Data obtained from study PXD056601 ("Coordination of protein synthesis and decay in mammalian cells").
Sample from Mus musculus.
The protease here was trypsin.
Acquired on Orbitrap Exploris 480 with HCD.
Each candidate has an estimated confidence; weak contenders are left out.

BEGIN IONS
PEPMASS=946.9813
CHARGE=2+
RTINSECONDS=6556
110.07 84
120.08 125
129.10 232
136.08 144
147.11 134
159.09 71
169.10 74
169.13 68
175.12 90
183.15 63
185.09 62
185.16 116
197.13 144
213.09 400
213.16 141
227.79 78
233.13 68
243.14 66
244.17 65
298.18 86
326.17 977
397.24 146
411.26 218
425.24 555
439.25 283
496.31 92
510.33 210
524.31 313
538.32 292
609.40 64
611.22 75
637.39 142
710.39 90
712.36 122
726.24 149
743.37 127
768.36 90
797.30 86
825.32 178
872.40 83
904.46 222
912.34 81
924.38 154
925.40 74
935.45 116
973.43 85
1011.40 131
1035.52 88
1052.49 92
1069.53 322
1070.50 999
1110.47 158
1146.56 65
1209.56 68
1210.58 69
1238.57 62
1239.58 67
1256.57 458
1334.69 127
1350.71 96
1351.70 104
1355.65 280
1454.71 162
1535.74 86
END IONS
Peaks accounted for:
  147.11 y1
  712.36 y6
  872.40 y7
  973.43 y8
  1070.50 y9
  1256.57 y10
  1355.65 y11
  1454.71 y12
  326.17 b3
  439.25 b4
  538.32 b5
  637.39 b6
  129.10 y1-H2O
  1052.49 y9-H2O
  1238.57 y10-H2O
  183.15 a2
  298.18 a3
  411.26 a4
  510.33 a5
  609.40 a6
  185.09 int(PD-CO)
  185.16 int(IV-CO)
  213.09 int(PD)
  213.16 int(IV)
  425.24 int(PDIV)
  524.31 int(PDIVV)
  611.22 int(PTC(cam)HD)
  110.07 H immonium
  159.09 W immonium
  1239.58 y10-H2O 13C
Proposed peptide: IPDIVVWPTC(cam)HDDVVK
Est. probability: 99%
Also possible: none
Monoisotopic mass: 1891.9502 Da
Mass error: -1.1 ppm
Explained intensity: 64%
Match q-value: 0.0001
Protein: Alkyldihydroxyacetonephosphate synthase, peroxisomal (Agps, Q8C0I1)
Position in protein: 192-207
Observed mass: 1891.948 Da